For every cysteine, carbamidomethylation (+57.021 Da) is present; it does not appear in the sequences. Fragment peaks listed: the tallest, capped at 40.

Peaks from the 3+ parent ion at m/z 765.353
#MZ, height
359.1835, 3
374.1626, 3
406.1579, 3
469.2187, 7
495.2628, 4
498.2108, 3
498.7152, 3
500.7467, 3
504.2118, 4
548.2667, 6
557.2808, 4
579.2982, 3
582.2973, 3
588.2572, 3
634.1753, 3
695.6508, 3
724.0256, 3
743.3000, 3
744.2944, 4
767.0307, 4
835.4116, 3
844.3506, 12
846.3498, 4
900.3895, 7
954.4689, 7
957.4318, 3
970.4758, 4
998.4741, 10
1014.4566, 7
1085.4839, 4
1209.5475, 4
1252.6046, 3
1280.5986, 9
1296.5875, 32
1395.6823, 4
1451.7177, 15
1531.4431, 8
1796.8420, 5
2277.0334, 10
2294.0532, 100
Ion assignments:
* 498.2108 = y3
* 743.3000 = y5
* 844.3506 = y6
* 957.4318 = y7
* 1014.4566 = y8
* 1085.4839 = y9
* 1296.5875 = y11
* 900.3895 = y15++
* 495.2628 = b4
* 835.4116 = b7
* 998.4741 = b8
* 548.2667 = b9++
* 1209.5475 = b10
* 1280.5986 = b11
* 1796.8420 = b16
* 498.7152 = y8-H2O++
* 970.4758 = a8
* 1252.6046 = a11
* 2294.0532 = parent
* 504.2118 = int PENY
Best match: HQKTPENYPNAGLTMNYCR
Probability correct: 99%
Molecular formula: C97H148N30O31S2 | Calculated mass: 2293.0368 Da | Share of listed intensity explained: 70% | Bonds covered: 10 of 18 | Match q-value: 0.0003 | Residues the ladder does not order: H1-T4, P5-N7, M15-N16, Y17-R19

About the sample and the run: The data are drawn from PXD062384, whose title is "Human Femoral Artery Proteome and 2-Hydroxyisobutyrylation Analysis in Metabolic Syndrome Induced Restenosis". In terms of species, the sample is from Homo sapiens. Peptides were generated by digestion with trypsin. The instrument in this experiment was timsTOF Pro. Multiply charged fragments may be listed at their singly charged m/z, since the data were charge-deconvoluted.